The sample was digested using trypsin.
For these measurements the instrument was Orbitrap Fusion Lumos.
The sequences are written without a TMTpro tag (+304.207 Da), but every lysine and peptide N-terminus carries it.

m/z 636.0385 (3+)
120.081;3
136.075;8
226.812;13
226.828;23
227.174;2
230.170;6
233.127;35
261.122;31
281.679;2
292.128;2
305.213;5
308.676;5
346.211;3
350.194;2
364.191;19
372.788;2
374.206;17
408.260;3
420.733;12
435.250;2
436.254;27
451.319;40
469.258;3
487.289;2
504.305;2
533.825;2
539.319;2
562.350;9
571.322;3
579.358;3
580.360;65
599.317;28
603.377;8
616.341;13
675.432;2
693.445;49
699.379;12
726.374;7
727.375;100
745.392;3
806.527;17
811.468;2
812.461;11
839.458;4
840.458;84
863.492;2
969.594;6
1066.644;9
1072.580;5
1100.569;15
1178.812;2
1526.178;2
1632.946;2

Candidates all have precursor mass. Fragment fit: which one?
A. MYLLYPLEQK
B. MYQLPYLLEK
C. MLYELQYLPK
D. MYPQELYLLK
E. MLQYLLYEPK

B, that is, MYQLPYLLEK. Totals of matched b and y ions: 3 for A, 12 for B, 2 for C, 3 for D and 5 for E.

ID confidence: high
Interpreted peaks: 136.075 = imm(Y), 227.174 = int LL, 233.127 = int PY-CO, 261.122 = int PY, 281.679 = y2-H2O++, 292.128 = int YQ, 305.213 = intact tag, 374.206 = int LPY, 408.260 = a1+, 436.254 = b1+, 451.319 = y1+, 487.289 = int LPYL, 533.825 = y6++, 562.350 = y2-H2O+, 571.322 = a2+, 580.360 = y2+, 599.317 = b2+, 675.432 = y3-H2O+, 693.445 = y3+, 699.379 = a3+, 727.375 = b3+, 806.527 = y4+, 812.461 = a4+, 840.458 = b4+, 969.594 = y5+, 1066.644 = y6+, 1072.580 = a6+, 1100.569 = b6+